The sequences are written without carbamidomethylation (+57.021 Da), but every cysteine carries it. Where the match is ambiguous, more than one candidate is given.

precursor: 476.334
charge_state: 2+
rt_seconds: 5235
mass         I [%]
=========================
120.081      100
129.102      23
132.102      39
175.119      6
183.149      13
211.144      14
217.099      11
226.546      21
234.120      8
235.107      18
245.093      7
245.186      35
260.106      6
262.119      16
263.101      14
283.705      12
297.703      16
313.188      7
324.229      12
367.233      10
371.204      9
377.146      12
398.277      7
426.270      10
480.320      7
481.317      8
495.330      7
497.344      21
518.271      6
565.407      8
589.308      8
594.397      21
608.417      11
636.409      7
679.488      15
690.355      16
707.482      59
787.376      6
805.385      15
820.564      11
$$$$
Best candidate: VKGVLPILL
Certainty: 95%
Not ruled out: none found
Molecular formula: C47H86N10O10; Calculated mass: 950.6528 Da; Intensity explained: 41%; Bonds covered: 4 of 8; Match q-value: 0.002; Source protein: Mg chelatase-related protein (Ferpe_0865, H9UBT6); Organism: Fervidobacterium pennivorans; Precursor neutral mass: 950.653 Da; Order not shown by the fragments: V1-L5
Explained peaks: 132.102 = y(1); 211.144 = b(2)-17; 245.186 = y(2); 297.703 = b(6)(2+); 324.229 = internal LPI; 367.233 = b(4)-17; 398.277 = internal KGVL; 480.320 = b(5)-17; 497.344 = b(5); 594.397 = b(6); 679.488 = a(7); 707.482 = b(7); 820.564 = b(8)

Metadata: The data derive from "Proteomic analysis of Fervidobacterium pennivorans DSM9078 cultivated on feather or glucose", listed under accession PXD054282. The sample derives from Fervidobacterium pennivorans DSM 9078. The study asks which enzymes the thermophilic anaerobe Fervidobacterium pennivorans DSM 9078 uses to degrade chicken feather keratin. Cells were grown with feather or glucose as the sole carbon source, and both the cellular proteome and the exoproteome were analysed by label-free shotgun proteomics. Cleaved with trypsin. Instrument used: Orbitrap Exploris 480.